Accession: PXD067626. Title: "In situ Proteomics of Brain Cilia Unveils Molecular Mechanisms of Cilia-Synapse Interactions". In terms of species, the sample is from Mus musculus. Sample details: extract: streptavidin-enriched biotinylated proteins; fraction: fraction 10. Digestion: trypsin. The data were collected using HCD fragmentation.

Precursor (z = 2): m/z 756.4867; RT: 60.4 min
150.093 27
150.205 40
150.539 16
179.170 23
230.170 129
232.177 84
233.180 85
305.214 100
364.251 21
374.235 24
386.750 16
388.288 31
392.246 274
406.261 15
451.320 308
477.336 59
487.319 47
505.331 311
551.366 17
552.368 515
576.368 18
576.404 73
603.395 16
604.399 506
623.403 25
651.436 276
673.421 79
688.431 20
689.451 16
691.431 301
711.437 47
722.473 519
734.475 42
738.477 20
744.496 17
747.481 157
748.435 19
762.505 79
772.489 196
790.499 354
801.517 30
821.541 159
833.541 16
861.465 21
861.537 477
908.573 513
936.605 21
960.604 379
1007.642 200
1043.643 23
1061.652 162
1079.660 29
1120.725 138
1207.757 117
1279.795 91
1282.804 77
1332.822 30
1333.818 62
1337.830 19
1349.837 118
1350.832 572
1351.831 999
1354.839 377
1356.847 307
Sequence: (+304.21)-SLVSVAVTK(+304.21) [99%]
Modifications: a TMTpro tag on the N-terminus and a TMTpro tag on K9
Elemental formula: C56[13C]14H124N12[15N]4O19
Monoisotopic mass: 1510.9580 Da
Precursor error: +0.6 ppm
Bonds covered: 8 of 8
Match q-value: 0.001
Protein match: Alpha-aminoadipic semialdehyde dehydrogenase (Aldh7a1, Q9DBF1)
Termini: one end was not made by the enzyme
Marked peaks: 451.32 [y1]; 552.37 [y2]; 651.44 [y3]; 722.47 [y4]; 821.54 [y5]; 908.57 [y6]; 1007.64 [y7]; 1120.73 [y8]; 392.25 [b1]; 505.33 [b2]; 604.40 [b3]; 691.43 [b4]; 790.50 [b5]; 861.54 [b6]; 960.60 [b7]; 1061.65 [b8]; 487.32 [b2-H2O]; 673.42 [b4-H2O]; 772.49 [b5-H2O]; 1043.64 [b8-H2O]; 364.25 [a1]; 477.34 [a2]; 576.40 [a3]; 762.51 [a5]; 833.54 [a6]; 747.48 [precursor-H2O 2+]; 305.21 [whole tag]